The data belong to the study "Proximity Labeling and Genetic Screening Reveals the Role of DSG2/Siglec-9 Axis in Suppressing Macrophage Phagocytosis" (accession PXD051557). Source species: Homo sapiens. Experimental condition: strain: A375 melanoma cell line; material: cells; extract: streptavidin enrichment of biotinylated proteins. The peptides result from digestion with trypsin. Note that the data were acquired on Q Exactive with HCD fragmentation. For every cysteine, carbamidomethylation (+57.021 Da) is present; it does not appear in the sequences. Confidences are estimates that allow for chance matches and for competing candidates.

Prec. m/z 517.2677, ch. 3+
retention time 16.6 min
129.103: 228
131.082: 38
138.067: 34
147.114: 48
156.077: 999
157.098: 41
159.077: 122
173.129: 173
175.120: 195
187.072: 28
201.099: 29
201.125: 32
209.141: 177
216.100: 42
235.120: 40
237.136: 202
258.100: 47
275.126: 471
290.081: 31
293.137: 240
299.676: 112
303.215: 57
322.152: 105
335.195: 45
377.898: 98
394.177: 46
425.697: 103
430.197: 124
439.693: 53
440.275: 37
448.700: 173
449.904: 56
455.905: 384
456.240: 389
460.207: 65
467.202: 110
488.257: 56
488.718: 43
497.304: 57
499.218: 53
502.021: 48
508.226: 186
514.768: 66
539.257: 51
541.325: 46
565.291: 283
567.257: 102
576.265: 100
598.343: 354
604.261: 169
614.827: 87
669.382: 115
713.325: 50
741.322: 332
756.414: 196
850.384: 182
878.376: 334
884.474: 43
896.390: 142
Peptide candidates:
- SPHVTGSGASAGTHKR, 99%
Modified residues: none | Molecular formula: C63H104N24O22 | Precursor error: +3.6 ppm | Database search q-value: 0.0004 | Protein match: Protein AF-17 (MLLT6, P55198) | Location: 429-444 | Measured neutral mass: 1548.781 Da
Peaks accounted for: 157.10 is a2, 175.12 is y1, 216.10 is SGA internal, 299.68 is y5++, 303.22 is y2, 322.15 is b3, 335.20 is y6++, 440.28 is y3, 455.91 is y14+++, 456.24 is y14+++ isotope, 488.26 is y15+++, 514.77 is y11++, 541.33 is y4, 565.29 is y12++, 598.34 is y5, 614.83 is y13++, 669.38 is y6, 756.41 is y7, 884.47 is y9